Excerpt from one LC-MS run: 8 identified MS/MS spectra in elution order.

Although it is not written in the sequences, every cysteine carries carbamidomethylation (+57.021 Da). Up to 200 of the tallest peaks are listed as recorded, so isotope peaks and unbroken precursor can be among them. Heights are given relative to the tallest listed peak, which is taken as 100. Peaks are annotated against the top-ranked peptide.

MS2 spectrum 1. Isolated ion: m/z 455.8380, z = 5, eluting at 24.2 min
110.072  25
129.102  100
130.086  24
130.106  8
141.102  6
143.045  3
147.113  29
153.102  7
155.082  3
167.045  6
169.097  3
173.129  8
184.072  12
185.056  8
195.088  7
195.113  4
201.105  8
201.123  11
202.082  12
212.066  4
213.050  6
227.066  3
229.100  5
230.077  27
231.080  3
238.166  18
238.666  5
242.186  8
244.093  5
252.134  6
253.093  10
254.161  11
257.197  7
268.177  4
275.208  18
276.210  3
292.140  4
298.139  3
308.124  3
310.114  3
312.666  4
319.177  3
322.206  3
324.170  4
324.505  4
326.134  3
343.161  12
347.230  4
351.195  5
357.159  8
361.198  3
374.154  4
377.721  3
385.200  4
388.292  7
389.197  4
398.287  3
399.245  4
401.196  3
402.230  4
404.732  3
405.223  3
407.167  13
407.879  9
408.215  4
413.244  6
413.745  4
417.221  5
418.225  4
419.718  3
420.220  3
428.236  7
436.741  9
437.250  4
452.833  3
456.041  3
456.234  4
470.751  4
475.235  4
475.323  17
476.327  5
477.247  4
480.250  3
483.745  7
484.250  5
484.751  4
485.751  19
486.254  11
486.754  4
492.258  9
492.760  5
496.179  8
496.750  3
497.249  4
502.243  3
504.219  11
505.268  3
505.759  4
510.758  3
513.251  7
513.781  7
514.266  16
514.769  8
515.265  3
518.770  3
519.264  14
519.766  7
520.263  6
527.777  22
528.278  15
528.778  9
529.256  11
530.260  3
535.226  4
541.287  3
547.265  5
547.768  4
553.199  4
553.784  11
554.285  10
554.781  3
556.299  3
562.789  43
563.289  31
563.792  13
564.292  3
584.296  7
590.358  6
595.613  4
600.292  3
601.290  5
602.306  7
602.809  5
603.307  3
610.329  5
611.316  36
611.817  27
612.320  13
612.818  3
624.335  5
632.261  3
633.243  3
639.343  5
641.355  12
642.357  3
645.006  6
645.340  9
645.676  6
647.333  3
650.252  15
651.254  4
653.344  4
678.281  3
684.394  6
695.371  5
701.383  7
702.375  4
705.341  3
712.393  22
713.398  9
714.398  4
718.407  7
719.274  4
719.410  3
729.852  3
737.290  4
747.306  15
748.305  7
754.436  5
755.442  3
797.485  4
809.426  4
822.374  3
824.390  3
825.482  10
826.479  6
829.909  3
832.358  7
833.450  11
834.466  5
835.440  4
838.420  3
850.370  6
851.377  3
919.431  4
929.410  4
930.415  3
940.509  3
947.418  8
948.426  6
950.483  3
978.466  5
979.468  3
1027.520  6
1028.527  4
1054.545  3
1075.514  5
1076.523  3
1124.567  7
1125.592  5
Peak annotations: y1 = 147.113; y2 = 275.208; y3 = 388.292; y4 = 475.323; y4++ = 238.166; y6 = 718.407; y7++ = 417.221; y8++ = 485.751; y8+++ = 324.170; y9 = 1027.520; y9++ = 514.266; y10 = 1124.567; y10++ = 562.789; y11++ = 611.316; y11+++ = 407.879; y16+++ = 602.306; y17+++ = 645.006; b2 = 230.077; b3 = 343.161; b8++ = 492.258; b9 = 1054.545; b9++ = 527.777; b12++ = 653.344; y1-H2O = 129.102; y1-NH3 = 130.086; y2-H2O = 257.197; y6-NH3 = 701.383; y6-NH3++ = 351.195; y10-H2O++ = 553.784; b2-H2O = 212.066; b2-NH3 = 213.050; b3-NH3 = 326.134; b5-NH3 = 610.329; b7-NH3 = 838.420; b7-NH3++ = 419.718; b8-NH3++ = 483.745; b9-H2O++ = 518.770; b9-NH3++ = 519.264; a2 = 202.082; AP-CO internal = 141.102; PG internal = 155.082; AP internal = 169.097; SL-CO internal = 173.129; GH internal = 195.088; PP internal = 195.113; PM-CO internal = 201.105; SL internal = 201.123; PM internal = 229.100; LK internal = 242.186; DQ internal = 244.093; PPG internal = 252.134; HD internal = 253.093; RP internal = 254.161; PGH internal = 292.140; GHD internal = 310.114; PMQ internal = 357.159; RPM internal = 385.200; LKR internal = 398.287; PGHD internal = 407.167; HDQD internal = 496.179; PPGHD internal = 504.219; PGHDQ internal = 535.226; PGHDQD internal = 650.252; imm. H = 110.072; y1-H2O 13C = 130.106; b2 13C = 231.080; y4++ 13C = 238.666; y2 13C = 276.210; y8+++ 13C = 324.505; y11+++ 13C = 408.215; b7-NH3++ 13C = 420.220; y4 13C = 476.327; b8-NH3++ 13C = 484.250; b8-NH3++ 13C2 = 484.751; y8++ 13C = 486.254; y8++ 13C2 = 486.754; b8++ 13C = 492.760; y9++ 13C = 514.769; b9-NH3++ 13C = 519.766; b9-NH3++ 13C2 = 520.263; b9++ 13C = 528.278; b9++ 13C2 = 528.778; y10-H2O++ 13C = 554.285; y10++ 13C = 563.289; y10++ 13C2 = 563.792; y10++ 13C3 = 564.292; y11++ 13C = 611.817; y11++ 13C2 = 612.320; y11++ 13C3 = 612.818; y17+++ 13C = 645.340; y17+++ 13C2 = 645.676; PGHDQD internal 13C = 651.254; y6 13C = 719.410; y9 13C = 1028.527
Possible identities:
1. NDLKRPMQAPPGHDQDSLKK | high, 99%
Modified residues: none
Mass error: -0.1 ppm
Precursor neutral mass: 2274.154 Da

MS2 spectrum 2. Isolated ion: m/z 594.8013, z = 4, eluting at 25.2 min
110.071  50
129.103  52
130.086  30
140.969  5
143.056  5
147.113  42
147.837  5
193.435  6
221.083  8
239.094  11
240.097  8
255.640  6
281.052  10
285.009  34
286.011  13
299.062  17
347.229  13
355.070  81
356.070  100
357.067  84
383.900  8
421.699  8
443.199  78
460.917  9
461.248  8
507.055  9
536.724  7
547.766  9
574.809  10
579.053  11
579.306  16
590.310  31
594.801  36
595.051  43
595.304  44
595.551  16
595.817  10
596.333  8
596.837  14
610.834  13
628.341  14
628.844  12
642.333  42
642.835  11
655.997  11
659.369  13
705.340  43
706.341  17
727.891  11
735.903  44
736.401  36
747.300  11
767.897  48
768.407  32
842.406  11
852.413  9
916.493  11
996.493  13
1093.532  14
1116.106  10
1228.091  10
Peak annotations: y1 = 147.113; y3 = 347.229; y5 = 590.310; y6 = 705.340; y7 = 842.406; y7++ = 421.699; y9 = 996.493; y10 = 1093.532; b4 = 443.199; b11++ = 642.333; b12+++ = 460.917; b14++ = 767.897; y1-H2O = 129.103; y1-NH3 = 130.086; parent++++ = 594.801; imm. H = 110.071; b12+++ 13C = 461.248; parent++++ 13C = 595.051; parent++++ 13C2 = 595.304; parent++++ 13C3 = 595.551; b11++ 13C = 642.835; y6 13C = 706.341
Possible identities:
1. GRNDLKRPM(ox)QAPPGHDQDSLK | fairly high, 90%
Modified residues: oxidation on M9
Mass error: -0.1 ppm
Precursor neutral mass: 2375.176 Da

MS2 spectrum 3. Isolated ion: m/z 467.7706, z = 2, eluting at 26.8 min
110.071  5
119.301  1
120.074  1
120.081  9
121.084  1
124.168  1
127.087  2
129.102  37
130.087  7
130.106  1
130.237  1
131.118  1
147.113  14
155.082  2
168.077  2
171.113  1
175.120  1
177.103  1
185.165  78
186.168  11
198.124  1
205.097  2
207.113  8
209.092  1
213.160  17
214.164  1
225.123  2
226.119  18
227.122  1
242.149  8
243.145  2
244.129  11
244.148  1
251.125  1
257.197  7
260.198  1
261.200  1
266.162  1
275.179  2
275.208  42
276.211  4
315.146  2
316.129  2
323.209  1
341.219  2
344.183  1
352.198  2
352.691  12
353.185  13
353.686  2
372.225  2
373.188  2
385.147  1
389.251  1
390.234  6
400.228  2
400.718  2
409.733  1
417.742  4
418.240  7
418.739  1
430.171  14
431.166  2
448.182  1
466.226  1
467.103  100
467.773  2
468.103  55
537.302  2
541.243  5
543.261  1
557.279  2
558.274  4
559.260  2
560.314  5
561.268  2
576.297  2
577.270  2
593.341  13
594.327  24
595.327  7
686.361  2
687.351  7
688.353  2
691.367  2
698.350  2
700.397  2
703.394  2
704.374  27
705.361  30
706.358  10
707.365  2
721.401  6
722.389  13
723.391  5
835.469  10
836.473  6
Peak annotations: y1 = 147.113; y2 = 275.208; y3 = 390.234; y4 = 537.302; y5 = 594.327; y6 = 722.389; y7 = 835.469; y7++ = 418.240; b2 = 213.160; b3 = 341.219; y1-H2O = 129.102; y1-NH3 = 130.087; y2-H2O = 257.197; y3-H2O = 372.225; y6-NH3 = 705.361; y6-NH3++ = 353.185; b3-H2O = 323.209; a2 = 185.165; parent++ = 467.773; GF-CO internal = 177.103; GF internal = 205.097; LQ internal = 242.149; N(deam)K internal = 244.129; QGFN(deam) internal = 448.182; imm. F = 120.081; imm. F 13C = 121.084; y1-H2O 13C = 130.106; a2 13C = 186.168; b2 13C = 214.164; y2 13C = 276.211; y6-NH3++ 13C = 353.686; y7++ 13C = 418.739; y5 13C = 595.327; y6 13C = 723.391; y7 13C = 836.473
Possible identities:
1. VLQGFN(deam)KK | high, 99%
Modified residues: deamidation on N6
Mass error: -1.8 ppm
Precursor neutral mass: 933.527 Da

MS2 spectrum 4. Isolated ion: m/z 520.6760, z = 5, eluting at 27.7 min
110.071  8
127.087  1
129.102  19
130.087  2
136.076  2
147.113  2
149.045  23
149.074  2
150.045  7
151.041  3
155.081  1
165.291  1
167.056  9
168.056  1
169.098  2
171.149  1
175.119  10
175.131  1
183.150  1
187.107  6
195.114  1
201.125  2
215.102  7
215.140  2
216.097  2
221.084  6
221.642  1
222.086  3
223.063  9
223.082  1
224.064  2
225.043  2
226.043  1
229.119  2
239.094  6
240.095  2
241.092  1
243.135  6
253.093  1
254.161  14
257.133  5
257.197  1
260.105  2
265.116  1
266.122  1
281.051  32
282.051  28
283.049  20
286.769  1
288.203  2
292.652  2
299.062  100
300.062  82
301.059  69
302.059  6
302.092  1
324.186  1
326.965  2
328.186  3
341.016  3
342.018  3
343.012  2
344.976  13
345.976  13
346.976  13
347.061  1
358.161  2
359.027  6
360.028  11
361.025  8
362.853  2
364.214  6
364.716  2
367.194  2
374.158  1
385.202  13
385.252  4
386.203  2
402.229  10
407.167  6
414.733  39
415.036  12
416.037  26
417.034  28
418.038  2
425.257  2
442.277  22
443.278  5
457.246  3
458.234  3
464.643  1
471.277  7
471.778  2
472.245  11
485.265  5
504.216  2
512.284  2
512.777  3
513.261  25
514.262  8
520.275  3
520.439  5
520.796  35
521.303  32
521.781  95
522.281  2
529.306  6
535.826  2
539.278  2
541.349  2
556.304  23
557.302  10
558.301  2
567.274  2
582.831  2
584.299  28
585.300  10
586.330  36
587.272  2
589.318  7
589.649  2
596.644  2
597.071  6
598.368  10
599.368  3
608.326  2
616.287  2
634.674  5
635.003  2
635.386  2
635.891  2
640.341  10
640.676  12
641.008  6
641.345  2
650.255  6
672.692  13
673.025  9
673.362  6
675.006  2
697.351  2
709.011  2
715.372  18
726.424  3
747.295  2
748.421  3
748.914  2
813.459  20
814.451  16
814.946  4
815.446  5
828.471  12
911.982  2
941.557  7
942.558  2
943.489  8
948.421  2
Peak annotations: y1 = 175.119; y2 = 288.203; y3 = 385.252; y4 = 442.277; y4++ = 221.642; y5 = 541.349; y6 = 598.368; y7 = 726.424; y8 = 813.459; y9 = 941.557; y9++ = 471.277; y12++ = 635.386; y18+++ = 640.341; y19+++ = 672.692; b2 = 254.161; b3 = 385.202; b4 = 513.261; b4++ = 257.133; b5 = 584.299; b5++ = 292.652; y14-NH3++ = 748.421; b3-H2O = 367.194; b5-NH3 = 567.274; a4 = 485.265; a5 = 556.304; PGHD internal = 407.167; PGHDQD internal = 650.255; imm. H = 110.071; b3 13C = 386.203; y4 13C = 443.278; y9++ 13C = 471.778; b4 13C = 514.262; a5 13C = 557.302; a5 13C2 = 558.301; b5 13C = 585.300; y6 13C = 599.368; y12++ 13C = 635.891; y18+++ 13C = 640.676; y18+++ 13C2 = 641.008; y18+++ 13C3 = 641.345; y19+++ 13C = 673.025; y19+++ 13C2 = 673.362; y9 13C = 942.558
Possible identities:
1. RPMQAPPGHDQDSLKKSQGVGPIR | high, 99%
Modified residues: none
Mass error: -0.5 ppm
Precursor neutral mass: 2598.344 Da

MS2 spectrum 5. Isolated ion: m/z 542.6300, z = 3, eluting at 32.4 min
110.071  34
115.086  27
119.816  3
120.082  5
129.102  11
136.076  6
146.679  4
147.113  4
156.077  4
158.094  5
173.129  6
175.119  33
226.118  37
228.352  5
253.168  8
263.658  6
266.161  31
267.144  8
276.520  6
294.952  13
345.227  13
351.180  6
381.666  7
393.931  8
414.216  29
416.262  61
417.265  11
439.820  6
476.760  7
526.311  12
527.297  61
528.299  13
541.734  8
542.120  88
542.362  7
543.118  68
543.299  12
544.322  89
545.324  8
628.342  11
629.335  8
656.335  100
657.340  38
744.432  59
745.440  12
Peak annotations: y1 = 175.119; y3 = 345.227; y4 = 416.262; y5 = 544.322; y7 = 744.432; b4 = 527.297; b5 = 656.335; y1-NH3 = 158.094; y9-NH3++ = 476.760; b2-NH3 = 253.168; a5 = 628.342; PQ internal = 226.118; y4 13C = 417.265; b4 13C = 528.299; y5 13C = 545.324; b5 13C = 657.340; y7 13C = 745.440
Possible identities:
1. LRQEEPQSLQAAVR as its M+1 isotope | fairly high, 90%
Modified residues: none
Precursor neutral mass: 1624.868 Da (M+1 peak)

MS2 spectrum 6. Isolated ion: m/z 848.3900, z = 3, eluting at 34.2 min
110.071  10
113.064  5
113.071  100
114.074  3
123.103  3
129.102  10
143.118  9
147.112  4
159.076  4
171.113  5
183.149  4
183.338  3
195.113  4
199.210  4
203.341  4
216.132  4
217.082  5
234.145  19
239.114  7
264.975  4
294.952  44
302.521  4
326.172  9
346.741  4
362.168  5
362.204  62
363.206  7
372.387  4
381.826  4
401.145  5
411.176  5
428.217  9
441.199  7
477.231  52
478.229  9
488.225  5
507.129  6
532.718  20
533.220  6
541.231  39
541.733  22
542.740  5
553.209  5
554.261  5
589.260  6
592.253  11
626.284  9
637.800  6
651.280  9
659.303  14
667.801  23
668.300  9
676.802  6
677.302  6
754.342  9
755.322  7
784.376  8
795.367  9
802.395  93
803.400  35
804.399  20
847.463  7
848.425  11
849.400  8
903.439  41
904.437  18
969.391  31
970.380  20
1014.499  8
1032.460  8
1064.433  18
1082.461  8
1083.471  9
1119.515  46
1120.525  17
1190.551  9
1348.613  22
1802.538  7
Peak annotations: y1 = 147.112; y2 = 234.145; y4 = 362.204; y5 = 477.231; y6 = 592.253; y8 = 802.395; y9 = 903.439; y11 = 1119.515; y12 = 1190.551; y14 = 1348.613; b13++ = 677.302; y1-H2O = 129.102; y2-H2O = 216.132; y8-H2O = 784.376; b2-H2O = 195.113; b10-H2O = 1064.433; b10-H2O++ = 532.718; b11-H2O++ = 589.260; b21-H2O++ = 1082.461; LG-CO internal = 143.118; GT internal = 159.076; LG internal = 171.113; TD internal = 217.082; TH internal = 239.114; PLD internal = 326.172; PLDD internal = 441.199; imm. H = 110.071; y4 13C = 363.206; y5 13C = 478.229; b10-H2O++ 13C = 533.220; y8 13C = 803.400; y8 13C2 = 804.399; y9 13C = 904.437; y11 13C = 1120.525
Possible identities:
1. (ac)-AVTDTHENGDLGTASETPLDDGASK | fairly high, 90%
Modified residues: acetylation on the N-terminus
Mass error: +6.9 ppm
Precursor neutral mass: 2542.148 Da

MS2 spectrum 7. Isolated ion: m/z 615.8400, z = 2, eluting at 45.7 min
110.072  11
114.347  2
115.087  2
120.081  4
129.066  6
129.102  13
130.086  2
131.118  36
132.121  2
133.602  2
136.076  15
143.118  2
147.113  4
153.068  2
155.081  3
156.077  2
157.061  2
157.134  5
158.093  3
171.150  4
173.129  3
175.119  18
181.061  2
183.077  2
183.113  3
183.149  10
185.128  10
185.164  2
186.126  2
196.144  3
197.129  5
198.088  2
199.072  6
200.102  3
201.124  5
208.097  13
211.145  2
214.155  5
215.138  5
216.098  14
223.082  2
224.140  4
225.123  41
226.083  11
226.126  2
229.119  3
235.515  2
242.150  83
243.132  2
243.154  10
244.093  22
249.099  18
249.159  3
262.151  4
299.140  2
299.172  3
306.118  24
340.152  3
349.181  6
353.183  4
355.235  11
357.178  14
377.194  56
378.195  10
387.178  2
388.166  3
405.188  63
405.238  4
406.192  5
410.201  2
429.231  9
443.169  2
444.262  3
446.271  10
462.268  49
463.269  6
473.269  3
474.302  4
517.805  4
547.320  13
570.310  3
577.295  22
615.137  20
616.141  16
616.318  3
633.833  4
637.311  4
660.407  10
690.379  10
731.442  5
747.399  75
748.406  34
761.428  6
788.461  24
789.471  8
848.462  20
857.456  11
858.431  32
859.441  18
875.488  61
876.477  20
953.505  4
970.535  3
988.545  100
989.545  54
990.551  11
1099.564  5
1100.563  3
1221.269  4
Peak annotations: y1 = 175.119; y2 = 262.151; y3 = 349.181; y4 = 462.268; y5 = 577.295; y6 = 690.379; y7 = 747.399; y9 = 988.545; b2 = 242.150; b3 = 355.235; y1-NH3 = 158.093; y8-H2O = 857.456; y8-NH3 = 858.431; y8-H2O++ = 429.231; y9-H2O = 970.535; y10-NH3 = 1099.564; b2-H2O = 224.140; b2-NH3 = 225.123; a2 = 214.155; LS-CO internal = 173.129; LS-H2O internal = 183.113; LS internal = 201.124; LD internal = 229.119; LQG internal = 299.172; b2-NH3 13C = 226.126; b2 13C = 243.154; y4 13C = 463.269; y7 13C = 748.406; y8-NH3 13C = 859.441; y9 13C = 989.545; y9 13C2 = 990.551; y10-NH3 13C = 1100.563
Possible identities:
1. LQLQGLDLSSR as its M+1 isotope | fairly high, 90%
Modified residues: none
Precursor neutral mass: 1229.665 Da (M+1 peak)

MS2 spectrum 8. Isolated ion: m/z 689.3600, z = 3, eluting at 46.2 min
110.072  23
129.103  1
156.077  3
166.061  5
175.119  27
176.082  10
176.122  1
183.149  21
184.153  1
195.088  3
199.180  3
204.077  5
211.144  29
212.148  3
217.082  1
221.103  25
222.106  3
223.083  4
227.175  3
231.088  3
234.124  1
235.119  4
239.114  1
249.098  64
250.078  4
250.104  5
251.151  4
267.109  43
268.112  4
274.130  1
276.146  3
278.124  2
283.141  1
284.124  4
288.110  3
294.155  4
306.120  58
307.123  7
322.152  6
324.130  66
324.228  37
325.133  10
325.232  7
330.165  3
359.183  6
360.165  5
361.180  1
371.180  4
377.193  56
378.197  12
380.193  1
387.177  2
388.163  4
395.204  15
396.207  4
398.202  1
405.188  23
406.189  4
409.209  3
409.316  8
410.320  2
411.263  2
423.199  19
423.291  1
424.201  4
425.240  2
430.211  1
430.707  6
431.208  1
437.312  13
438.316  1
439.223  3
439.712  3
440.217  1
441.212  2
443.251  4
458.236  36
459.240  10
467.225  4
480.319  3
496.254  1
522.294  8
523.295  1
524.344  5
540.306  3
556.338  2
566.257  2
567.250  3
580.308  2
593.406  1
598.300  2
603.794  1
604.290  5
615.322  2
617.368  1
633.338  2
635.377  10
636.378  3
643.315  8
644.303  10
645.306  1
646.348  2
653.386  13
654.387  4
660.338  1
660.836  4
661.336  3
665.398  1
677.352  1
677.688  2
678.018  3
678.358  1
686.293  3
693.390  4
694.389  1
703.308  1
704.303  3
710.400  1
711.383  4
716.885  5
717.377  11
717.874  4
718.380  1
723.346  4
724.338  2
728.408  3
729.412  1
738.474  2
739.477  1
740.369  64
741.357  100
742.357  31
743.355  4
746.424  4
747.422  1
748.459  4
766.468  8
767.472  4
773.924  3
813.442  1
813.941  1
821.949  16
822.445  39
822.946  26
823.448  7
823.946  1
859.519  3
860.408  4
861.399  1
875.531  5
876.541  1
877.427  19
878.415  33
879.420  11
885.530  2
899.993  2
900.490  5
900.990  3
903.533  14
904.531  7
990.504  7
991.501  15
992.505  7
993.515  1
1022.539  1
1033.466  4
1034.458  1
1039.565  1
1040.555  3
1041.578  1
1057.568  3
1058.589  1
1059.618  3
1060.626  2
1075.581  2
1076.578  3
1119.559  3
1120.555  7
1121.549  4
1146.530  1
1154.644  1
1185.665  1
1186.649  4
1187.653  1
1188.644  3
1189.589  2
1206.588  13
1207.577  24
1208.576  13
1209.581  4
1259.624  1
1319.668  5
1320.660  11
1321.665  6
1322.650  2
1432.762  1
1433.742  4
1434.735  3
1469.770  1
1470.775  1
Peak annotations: y1 = 175.119; y3 = 361.180; y4 = 458.236; y6 = 644.303; y7 = 741.357; y7++ = 371.180; y8 = 878.415; y8++ = 439.712; y9 = 991.501; y9++ = 496.254; y10 = 1120.555; y11 = 1207.577; y11++ = 604.290; y12 = 1320.660; y12++ = 660.836; y13 = 1433.742; y13++ = 717.377; y14++ = 773.924; y15++ = 822.445; y17++ = 900.490; y18+++ = 646.348; b2 = 267.109; b3 = 324.130; b4 = 423.199; b6 = 633.338; b7 = 746.424; b10 = 1075.581; y4-NH3 = 441.212; y7-H2O = 723.346; y7-NH3 = 724.338; y8-H2O = 860.408; y8-NH3 = 861.399; y8-H2O++ = 430.707; y15-H2O++ = 813.442; y15-NH3++ = 813.941; b2-H2O = 249.098; b3-H2O = 306.120; b4-H2O = 405.188; b6-H2O = 615.322; b7-H2O = 728.408; b10-H2O = 1057.568; a2 = 239.114; a4 = 395.204; PI-CO internal = 183.149; HG internal = 195.088; IL-CO internal = 199.180; PI internal = 211.144; SE internal = 217.082; IL internal = 227.175; HP internal = 235.119; IH internal = 251.151; PGQ(deam) internal = 284.124; HGV internal = 294.155; PIL internal = 324.228; ISE internal = 330.165; EIH internal = 380.193; PILI internal = 437.312; LISE internal = 443.251; SEIH internal = 467.225; PILIS internal = 524.344; PILISE internal = 653.386; imm. H = 110.072; y1 13C = 176.122; PI-CO internal 13C = 184.153; PI internal 13C = 212.148; b2-H2O 13C = 250.104; b2 13C = 268.112; b3-H2O 13C = 307.123; b3 13C = 325.133; PIL internal 13C = 325.232; a4 13C = 396.207; b4-H2O 13C = 406.189; b4 13C = 424.201; y8-H2O++ 13C = 431.208; PILI internal 13C = 438.316; y8++ 13C = 440.217; y4 13C = 459.240; y6 13C = 645.306; PILISE internal 13C = 654.387; y12++ 13C = 661.336; y13++ 13C = 717.874; y13++ 13C2 = 718.380; b7-H2O 13C = 729.412; y7 13C = 742.357; y7 13C2 = 743.355; b7 13C = 747.422; y15++ 13C = 822.946; y15++ 13C2 = 823.448; y15++ 13C3 = 823.946; y8 13C = 879.420; y17++ 13C = 900.990; y9 13C = 992.505; y9 13C2 = 993.515; b10 13C = 1076.578; y10 13C = 1121.549; y11 13C = 1208.576; y11 13C2 = 1209.581; y12 13C = 1321.665; y13 13C = 1434.735
Possible identities:
1. EHGVPILISEIHPGQ(deam)PADR | high, 99%
Modified residues: deamidation on Q15
Mass error: -0.5 ppm
Precursor neutral mass: 2065.058 Da

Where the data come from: Species sampled: Homo sapiens. The sample was digested using trypsin. For these spectra the fragmentation method was HCD.